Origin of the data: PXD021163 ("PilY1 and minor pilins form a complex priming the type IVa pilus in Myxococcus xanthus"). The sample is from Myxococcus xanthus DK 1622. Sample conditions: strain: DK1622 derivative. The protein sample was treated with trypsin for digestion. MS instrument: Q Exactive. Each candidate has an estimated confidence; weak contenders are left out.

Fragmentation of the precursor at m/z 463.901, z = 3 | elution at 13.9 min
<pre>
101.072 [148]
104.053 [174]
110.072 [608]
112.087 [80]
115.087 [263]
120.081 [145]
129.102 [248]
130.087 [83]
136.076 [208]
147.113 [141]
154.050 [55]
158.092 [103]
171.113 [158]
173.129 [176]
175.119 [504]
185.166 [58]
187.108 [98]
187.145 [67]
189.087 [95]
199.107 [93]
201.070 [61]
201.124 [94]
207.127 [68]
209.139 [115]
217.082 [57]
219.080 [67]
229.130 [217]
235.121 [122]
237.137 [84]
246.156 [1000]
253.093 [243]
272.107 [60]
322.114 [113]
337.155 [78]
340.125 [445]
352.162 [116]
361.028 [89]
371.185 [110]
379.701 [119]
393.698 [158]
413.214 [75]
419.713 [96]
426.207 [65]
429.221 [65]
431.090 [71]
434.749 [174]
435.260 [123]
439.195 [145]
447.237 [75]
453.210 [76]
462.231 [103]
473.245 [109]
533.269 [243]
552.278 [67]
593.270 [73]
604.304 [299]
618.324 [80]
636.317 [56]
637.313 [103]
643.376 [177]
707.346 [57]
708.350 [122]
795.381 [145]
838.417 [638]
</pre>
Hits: {"LSDHVPHAATDAR": 0.99}
Modified residues: none
Calculated mass: 1388.6797 Da
Matched intensity: 62%
Protein match: Hydrolase, NUDIX family (MXAN_7192, Q1CWB8)
Residues: 102-114
Measured neutral mass: 1388.681 Da
Order not fixed by the main ion series: D3-H4, T10-D11
Peaks accounted for: 110.07 imm(H) | 112.09 imm(R-NH3) | 158.09 y1-NH3 | 173.13 a2 | 175.12 y1 | 189.09 int(TD-CO) | 201.12 b2 | 209.14 int(HV-CO) | 217.08 int(TD) | 229.13 y2-NH3 | 235.12 int(PH) | 237.14 int(HV) | 246.16 y2 | 253.09 int(DH) | 322.11 int(SDH-H2O) | 340.13 int(SDH) | 352.16 int(DHV) | 371.19 y7++ | 393.70 b7++ | 419.71 y8++ | 426.21 y12+++ | 429.22 b8++ | 439.20 int(SDHV) | 453.21 b4 | 462.23 y4 | 533.27 y5 | 552.28 b5 | 593.27 int(PHAATD) | 604.30 y6 | 838.42 y8